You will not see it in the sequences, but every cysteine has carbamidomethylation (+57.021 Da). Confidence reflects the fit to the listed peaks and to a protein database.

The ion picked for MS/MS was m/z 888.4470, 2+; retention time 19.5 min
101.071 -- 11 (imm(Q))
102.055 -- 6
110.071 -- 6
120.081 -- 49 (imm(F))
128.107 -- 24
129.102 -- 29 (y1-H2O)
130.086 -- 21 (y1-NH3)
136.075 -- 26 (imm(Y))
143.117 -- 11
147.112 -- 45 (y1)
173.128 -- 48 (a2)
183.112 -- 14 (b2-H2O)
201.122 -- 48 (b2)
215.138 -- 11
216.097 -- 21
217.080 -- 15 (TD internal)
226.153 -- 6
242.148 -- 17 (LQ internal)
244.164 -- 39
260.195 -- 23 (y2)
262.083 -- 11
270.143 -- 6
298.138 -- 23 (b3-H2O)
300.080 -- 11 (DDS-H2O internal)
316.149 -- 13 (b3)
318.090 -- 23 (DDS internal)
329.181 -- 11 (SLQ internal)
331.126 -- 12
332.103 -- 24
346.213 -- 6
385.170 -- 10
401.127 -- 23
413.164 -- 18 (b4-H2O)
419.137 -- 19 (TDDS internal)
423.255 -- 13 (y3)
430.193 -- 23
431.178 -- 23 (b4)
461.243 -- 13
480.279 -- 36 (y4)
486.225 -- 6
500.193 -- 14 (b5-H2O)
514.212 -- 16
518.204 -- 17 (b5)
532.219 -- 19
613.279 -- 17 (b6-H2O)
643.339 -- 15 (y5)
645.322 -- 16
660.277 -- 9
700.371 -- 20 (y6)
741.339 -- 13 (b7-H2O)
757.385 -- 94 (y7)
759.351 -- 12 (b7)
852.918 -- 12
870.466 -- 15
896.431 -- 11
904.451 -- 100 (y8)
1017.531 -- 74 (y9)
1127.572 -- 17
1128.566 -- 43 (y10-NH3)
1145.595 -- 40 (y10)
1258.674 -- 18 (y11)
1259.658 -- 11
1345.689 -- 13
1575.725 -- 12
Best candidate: VTDDSLQLFGGYGYLK
Est. probability: 99%
PTMs: none | Molecular formula: C82H122N18O26 | Monoisotopic mass: 1774.8778 Da | Precursor error: +0.9 ppm | Intensity explained: 71% | Cleavages seen: 14 of 15 | Protein match: Isobutyryl-CoA dehydrogenase, mitochondrial (acad8, Q54IM8) | Location: 364-379 | Observed mass: 1774.879 Da

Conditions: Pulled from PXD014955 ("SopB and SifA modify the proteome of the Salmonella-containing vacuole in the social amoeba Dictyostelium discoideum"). The study covers Dictyostelium discoideum and Salmonella enterica subsp. enterica serovar Typhimurium str. 14028S. Peptides were generated by digestion with trypsin. Note that the data were acquired on Q Exactive with HCD fragmentation.